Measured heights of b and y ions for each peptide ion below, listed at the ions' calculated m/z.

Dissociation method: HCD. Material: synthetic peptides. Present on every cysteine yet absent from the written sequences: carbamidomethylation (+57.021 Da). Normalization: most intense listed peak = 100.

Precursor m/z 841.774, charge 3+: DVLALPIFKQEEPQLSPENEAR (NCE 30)
399.224, 100 b4
1006.508, 80 y17²⁺
328.187, 72 b3
715.337, 38 y6
802.369, 36 y7
215.103, 33 b2
1140.564, 33 y10
570.786, 30 y10²⁺
512.308, 18 b5
915.453, 18 y8
1063.050, 11 y18²⁺
1098.568, 10 y19²⁺
1383.752, 9 b12
901.439, 7 y15²⁺
246.156, 7 y2
358.172, 7 y6²⁺
827.905, 6 y14²⁺
1269.607, 5 y11
1398.650, 5 y12
489.242, 5 y4
1526.708, 5 y13
175.119, 4 y1
1043.512, 3 y9
1155.110, 3 y20²⁺
401.688, 3 y7²⁺
1254.709, 2 b11
618.284, 2 y5
957.981, 1 y16²⁺
609.361, 1 b6
375.199, 1 y3
1654.803, 1 y14
522.259, 1 y9²⁺
1125.667, 1 b10
869.513, 1 b8
1801.871, 1 y15
804.935, 1 b14²⁺
722.445, 1 b7
692.380, 1 b12²⁺

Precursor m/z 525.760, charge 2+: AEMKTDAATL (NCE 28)
818.371, 100 b8
233.150, 82 y2
132.102, 53 y1
201.087, 40 b2
919.419, 35 b9
747.334, 33 b7
850.434, 26 y8
460.213, 22 b9²⁺
676.297, 10 b6
409.689, 5 b8²⁺
374.171, 4 b7²⁺
561.270, 4 b5
332.127, 3 b3
304.187, 2 y3
979.477, 2 y9

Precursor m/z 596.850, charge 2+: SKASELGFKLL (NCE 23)
531.303, 100 b10²⁺
216.134, 33 b2
977.567, 30 y9
245.186, 27 y2
948.515, 20 b9
577.371, 17 y5
616.330, 14 b6
820.420, 13 b8
373.281, 12 y3
906.529, 11 y8
690.455, 10 y6
287.171, 10 b3
503.246, 10 b5
474.761, 8 b9²⁺
553.334, 5 y10²⁺
673.352, 4 b7
132.102, 4 y1
374.203, 4 b4
819.497, 3 y7
520.349, 3 y4
1061.599, 2 b10

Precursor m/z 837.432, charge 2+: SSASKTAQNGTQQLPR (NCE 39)
1213.628, 100 y11
799.442, 83 y7
1112.581, 57 y10
272.172, 57 y2
913.485, 45 y8
1041.544, 39 y9
175.071, 25 b2
175.119, 21 y1
333.140, 16 b4
385.256, 13 y3
562.283, 13 b6
246.108, 12 b3
641.373, 11 y5
742.421, 11 y6
1428.755, 9 y13
1341.723, 8 y12
513.314, 8 y4

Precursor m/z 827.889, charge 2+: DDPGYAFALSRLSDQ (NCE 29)
712.862, 100 y13²⁺
1107.579, 93 y10
1036.542, 90 y9
889.474, 68 y8
705.353, 51 y6
818.437, 45 y7
619.236, 36 b6
385.135, 35 b4
548.199, 29 b5
147.076, 21 y1
262.103, 19 y2
766.304, 16 b7
1270.643, 16 y11
618.321, 15 y5
1327.664, 15 y12
837.341, 12 b8
349.135, 8 y3
1306.643, 7 b12
1393.675, 7 b13
950.425, 6 b9
1193.559, 6 b11
462.219, 5 y4
231.061, 5 b2
1424.717, 4 y13
1508.702, 4 b14
328.114, 3 b3
518.775, 1 y9²⁺
635.825, 1 y11²⁺
770.376, 1 y14²⁺
697.341, 1 b13²⁺

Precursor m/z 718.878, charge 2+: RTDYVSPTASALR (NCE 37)
373.183, 100 b3
1064.573, 86 y10
175.119, 74 y1
802.442, 37 y8
722.347, 33 b6
715.410, 29 y7
901.510, 21 y9
1280.648, 19 y12
1149.553, 18 b11
635.315, 18 b5
1179.600, 17 y11
1262.638, 12 b12
536.246, 12 b4
991.484, 10 b9
1078.516, 10 b10
920.447, 10 b8
258.156, 8 b2
590.304, 6 y11²⁺
517.309, 5 y5
446.272, 5 y4
359.240, 4 y3
288.203, 4 y2
460.727, 2 b8²⁺
539.762, 2 b10²⁺
496.246, 2 b9²⁺

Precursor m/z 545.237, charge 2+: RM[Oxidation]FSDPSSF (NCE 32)
653.271, 100 b5
166.086, 70 y1
253.118, 55 y2
837.356, 24 b7
924.388, 12 b8
437.203, 9 y4
538.244, 6 b4
375.666, 5 b6²⁺
750.324, 5 b6
451.212, 4 b3
419.182, 3 b7²⁺
327.139, 3 b5²⁺
340.150, 2 y3
269.626, 1 b4²⁺
462.698, 1 b8²⁺
552.230, 1 y5

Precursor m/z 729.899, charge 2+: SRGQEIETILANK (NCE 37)
901.437, 100 b8
1014.521, 96 b9
261.156, 87 y2
800.390, 65 b7
332.193, 52 y3
147.113, 49 y1
1127.605, 46 b10
558.263, 44 b5
671.347, 32 b6
1198.643, 31 b11
451.222, 28 b8²⁺
445.277, 27 y4
1312.686, 14 b12
400.698, 8 b7²⁺
429.220, 8 b4
336.177, 7 b6²⁺
1215.658, 6 y11
558.361, 4 y5
301.162, 3 b3
507.764, 3 b9²⁺
659.409, 3 y6
564.306, 2 b10²⁺

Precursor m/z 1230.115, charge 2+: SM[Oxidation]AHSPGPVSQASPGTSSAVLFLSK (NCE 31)
530.203, 100 b5
494.297, 47 y4
1206.673, 45 y12
607.381, 41 y5
443.171, 37 b4
1253.558, 31 b13
347.229, 31 y3
1930.028, 26 y20
234.145, 24 y2
1293.705, 21 y13
965.518, 21 y20²⁺
1166.526, 21 b12
926.928, 19 b20²⁺
880.398, 17 b9
1077.563, 15 y22²⁺
877.394, 14 b19²⁺
1579.833, 13 y16
1364.742, 12 y14
1009.034, 11 y21²⁺
684.277, 10 b7
983.470, 9 b21²⁺
706.450, 8 y6
1113.082, 7 y23²⁺
951.551, 7 y9
1057.005, 7 b22²⁺
1095.489, 7 b11
864.519, 6 y8
235.075, 6 b2
777.487, 6 y7
967.430, 5 b10
1775.954, 5 y18
1052.599, 5 y10
147.113, 5 y1
1492.801, 5 y15
306.112, 4 b3
627.283, 4 b13²⁺
1109.620, 3 y11

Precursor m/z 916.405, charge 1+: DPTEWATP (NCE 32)
443.177, 100 b4
700.294, 69 b6
629.257, 55 b5
314.135, 35 b3
801.341, 24 b7
213.087, 21 b2
217.118, 18 y2
116.071, 8 y1